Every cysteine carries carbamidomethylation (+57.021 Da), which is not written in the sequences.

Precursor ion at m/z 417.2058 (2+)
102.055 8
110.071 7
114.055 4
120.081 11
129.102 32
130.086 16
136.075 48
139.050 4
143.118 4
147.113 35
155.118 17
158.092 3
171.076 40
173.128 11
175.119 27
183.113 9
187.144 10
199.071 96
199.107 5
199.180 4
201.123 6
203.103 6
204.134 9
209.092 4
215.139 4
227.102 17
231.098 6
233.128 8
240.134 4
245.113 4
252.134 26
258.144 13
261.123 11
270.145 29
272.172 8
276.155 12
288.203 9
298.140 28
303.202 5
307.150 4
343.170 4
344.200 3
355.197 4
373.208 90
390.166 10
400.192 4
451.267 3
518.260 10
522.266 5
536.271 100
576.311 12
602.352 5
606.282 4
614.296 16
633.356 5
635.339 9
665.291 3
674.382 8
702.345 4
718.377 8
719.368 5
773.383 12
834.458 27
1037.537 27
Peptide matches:
  (+26)-DGVYPEK (confidence 75%)
Interpreted peaks:
102.055  immonium E
114.055  a1+
129.102  y1-H2O+
130.086  y1-NH3+
136.075  immonium Y
147.113  y1+
171.076  a2+
199.071  b2+
199.107  PE-CO internal
209.092  PE-H2O internal
227.102  PE internal
233.128  YP-CO internal
258.144  y2-H2O+
261.123  YP internal
270.145  a3+
276.155  y2+
298.140  b3+
355.197  y3-H2O+
373.208  y3+
390.166  YPE internal
518.260  y4-H2O+
536.271  y4+
635.339  y5+

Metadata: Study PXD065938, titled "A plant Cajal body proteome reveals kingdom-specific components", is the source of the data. Organism(s): Nicotiana benthamiana. Sample conditions: material: leaf nuclear fractions and isolated Cajal bodies; extract: fluorescence-activated sorted nuclei and particles, crosslink reversed; method: label-free, Orbitrap Exploris 480, top20 HCD; pooled peak list. Proteolysis: trypsin. Where isotope peaks gave a fragment's charge, it was converted to its singly charged m/z.